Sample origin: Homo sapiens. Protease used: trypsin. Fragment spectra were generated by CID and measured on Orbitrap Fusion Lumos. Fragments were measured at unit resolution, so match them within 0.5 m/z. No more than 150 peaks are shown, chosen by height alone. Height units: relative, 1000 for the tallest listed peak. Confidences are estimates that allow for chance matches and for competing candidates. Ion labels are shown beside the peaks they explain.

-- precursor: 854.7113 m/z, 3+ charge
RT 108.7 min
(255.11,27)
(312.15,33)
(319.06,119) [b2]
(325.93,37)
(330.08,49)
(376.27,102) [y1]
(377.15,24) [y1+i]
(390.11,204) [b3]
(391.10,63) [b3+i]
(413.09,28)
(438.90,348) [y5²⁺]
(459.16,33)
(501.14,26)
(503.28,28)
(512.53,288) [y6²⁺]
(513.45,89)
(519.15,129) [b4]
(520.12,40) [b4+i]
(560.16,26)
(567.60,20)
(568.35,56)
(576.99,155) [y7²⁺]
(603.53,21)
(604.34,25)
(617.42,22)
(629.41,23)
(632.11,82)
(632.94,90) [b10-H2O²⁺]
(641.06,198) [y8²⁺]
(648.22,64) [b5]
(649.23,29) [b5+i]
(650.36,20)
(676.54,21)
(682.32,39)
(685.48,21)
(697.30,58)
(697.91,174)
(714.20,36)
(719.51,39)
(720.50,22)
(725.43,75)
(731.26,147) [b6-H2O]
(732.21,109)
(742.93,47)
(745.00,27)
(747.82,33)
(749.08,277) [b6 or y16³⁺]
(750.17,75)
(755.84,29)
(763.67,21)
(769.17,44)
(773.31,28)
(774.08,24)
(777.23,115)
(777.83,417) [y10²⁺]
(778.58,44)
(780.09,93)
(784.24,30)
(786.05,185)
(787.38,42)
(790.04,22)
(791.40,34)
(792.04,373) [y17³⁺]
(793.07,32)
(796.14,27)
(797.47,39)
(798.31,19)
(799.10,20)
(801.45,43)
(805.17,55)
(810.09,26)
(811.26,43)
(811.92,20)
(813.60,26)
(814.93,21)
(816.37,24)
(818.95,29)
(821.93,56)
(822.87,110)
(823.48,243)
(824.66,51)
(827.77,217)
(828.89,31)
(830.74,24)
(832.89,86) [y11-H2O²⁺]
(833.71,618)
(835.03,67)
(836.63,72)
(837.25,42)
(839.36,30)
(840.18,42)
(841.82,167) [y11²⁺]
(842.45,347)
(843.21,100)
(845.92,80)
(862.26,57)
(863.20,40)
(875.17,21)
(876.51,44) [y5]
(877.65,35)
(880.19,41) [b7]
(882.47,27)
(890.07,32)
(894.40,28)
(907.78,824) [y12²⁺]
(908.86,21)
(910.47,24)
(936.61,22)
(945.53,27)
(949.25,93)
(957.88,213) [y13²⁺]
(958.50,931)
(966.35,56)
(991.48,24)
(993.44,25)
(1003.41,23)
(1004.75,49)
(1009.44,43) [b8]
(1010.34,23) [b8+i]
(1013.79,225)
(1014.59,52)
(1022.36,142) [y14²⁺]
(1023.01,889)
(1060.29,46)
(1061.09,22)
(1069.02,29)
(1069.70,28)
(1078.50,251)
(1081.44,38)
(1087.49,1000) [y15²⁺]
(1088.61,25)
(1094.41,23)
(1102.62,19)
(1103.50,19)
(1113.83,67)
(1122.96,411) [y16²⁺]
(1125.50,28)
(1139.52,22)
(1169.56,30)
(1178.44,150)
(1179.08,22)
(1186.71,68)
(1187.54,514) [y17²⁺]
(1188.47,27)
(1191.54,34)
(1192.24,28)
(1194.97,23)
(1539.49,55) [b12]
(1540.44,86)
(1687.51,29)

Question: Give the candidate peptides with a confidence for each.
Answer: [Acetyl]-M[Oxidation]EAEETMEC[Carbamidomethyl]LQEFPEHHK[TMT6plex]
Match confidence: high
Lower-ranked matches: none close

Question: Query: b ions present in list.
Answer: b2, b3, b4, b5, b7, b8 and b12.